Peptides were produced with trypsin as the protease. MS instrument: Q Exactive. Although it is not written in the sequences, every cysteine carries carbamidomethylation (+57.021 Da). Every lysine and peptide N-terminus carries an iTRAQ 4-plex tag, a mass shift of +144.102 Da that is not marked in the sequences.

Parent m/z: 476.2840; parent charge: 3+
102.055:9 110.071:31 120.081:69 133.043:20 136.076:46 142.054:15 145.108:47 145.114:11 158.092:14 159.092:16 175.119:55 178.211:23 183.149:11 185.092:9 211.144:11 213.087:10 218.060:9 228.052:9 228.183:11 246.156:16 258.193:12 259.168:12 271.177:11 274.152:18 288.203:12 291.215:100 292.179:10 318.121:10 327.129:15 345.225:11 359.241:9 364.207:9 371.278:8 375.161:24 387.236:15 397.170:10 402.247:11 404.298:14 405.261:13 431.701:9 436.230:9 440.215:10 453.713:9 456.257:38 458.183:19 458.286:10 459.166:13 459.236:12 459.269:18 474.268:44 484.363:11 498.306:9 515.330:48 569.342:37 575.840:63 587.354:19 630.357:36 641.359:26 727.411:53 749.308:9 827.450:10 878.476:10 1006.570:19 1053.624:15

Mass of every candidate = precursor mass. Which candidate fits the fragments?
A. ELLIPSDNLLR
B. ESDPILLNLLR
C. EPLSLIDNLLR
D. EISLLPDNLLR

Result: D, EISLLPDNLLR.

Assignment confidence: 99%
Peak identities:
175.119  y1
727.411  y6
515.330  y4
145.108  intact tag
474.268  b3
456.257  b3-H2O
569.342  b4-H2O
630.357  y5
587.354  b4
274.152  b1
246.156  a1
387.236  b2
327.129  internal PDN
158.092  y1-NH3
288.203  y2
271.177  y2-NH3
440.215  internal LPDN
359.241  a2
364.207  y6++
498.306  y4-NH3
102.055  immonium E